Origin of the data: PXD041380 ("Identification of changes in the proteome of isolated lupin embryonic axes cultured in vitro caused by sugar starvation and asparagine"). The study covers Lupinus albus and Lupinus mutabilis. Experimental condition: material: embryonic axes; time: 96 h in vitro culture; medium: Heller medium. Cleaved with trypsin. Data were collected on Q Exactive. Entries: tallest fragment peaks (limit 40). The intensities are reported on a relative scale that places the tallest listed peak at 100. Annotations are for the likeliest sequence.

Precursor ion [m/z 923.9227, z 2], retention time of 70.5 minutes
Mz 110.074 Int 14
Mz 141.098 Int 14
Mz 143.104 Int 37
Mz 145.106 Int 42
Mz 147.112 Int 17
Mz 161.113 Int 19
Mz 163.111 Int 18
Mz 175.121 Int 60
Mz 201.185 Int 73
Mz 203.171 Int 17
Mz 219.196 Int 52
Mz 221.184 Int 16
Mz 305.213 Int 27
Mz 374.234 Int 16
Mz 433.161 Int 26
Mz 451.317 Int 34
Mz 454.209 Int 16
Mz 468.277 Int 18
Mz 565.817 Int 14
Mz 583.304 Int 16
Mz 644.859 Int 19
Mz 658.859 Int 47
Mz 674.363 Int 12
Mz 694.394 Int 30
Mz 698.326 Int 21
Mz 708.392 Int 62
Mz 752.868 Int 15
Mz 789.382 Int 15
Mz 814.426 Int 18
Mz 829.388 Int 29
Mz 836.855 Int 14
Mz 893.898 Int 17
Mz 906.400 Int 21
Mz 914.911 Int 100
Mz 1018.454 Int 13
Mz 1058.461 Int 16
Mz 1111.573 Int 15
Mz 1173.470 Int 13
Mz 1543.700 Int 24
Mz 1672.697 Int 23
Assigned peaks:
175.121  y1 +R
674.363  y5
789.382  y6 +D
1018.454  y8 +ND
454.209  b1 +[+304.2054]-C[+45.9877]
829.388  b4 +LFD
1058.461  b6 +ND
1173.470  b7 +D
1672.697  b11
836.855  b11++
914.911  precursor-H2O++
305.213  whole tag
Match: [+304.2054]-C[+45.9877]LFDNDDEVRDR (fairly high)
Elemental formula: C68[13C]7H119N22[15N]O27S2
Calculated mass: 1845.8292 Da
Matched intensity: 32%
Backbone bonds with an ion: 5 of 11
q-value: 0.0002